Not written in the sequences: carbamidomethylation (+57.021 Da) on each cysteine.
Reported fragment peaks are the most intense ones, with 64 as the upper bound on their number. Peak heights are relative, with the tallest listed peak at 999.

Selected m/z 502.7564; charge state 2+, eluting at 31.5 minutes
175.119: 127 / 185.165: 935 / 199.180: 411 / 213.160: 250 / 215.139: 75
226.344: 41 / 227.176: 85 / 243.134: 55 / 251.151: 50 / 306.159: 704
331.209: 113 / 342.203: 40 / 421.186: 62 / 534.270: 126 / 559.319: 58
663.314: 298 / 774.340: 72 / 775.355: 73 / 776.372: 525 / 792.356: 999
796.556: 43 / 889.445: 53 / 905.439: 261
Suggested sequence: VLEELDMR
Confidence: high
Mods: none | Monoisotopic mass: 1003.5008 Da | Bonds covered: 7 of 7 | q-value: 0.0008
Matched peaks: 175.119: y(1); 306.159: y(2); 421.186: y(3); 534.270: y(4); 663.314: y(5); 792.356: y(6); 905.439: y(7); 213.160: b(2); 342.203: b(3); 774.340: y(6)-H2O; 185.165: a(2); 215.139: internal LE-CO; 243.134: internal LE

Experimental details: Organisms in this study: Escherichia coli and Saccharomyces cerevisiae. Sample details: material: recombinant Trx-Pol32 RBM (aa 248-264) fusion protein expressed in E. coli; treatment: in vitro kinase reaction with TAP-tagged Cdc5. Digestion: trypsin. Fragment spectra were generated by HCD and measured on Orbitrap Exploris 480.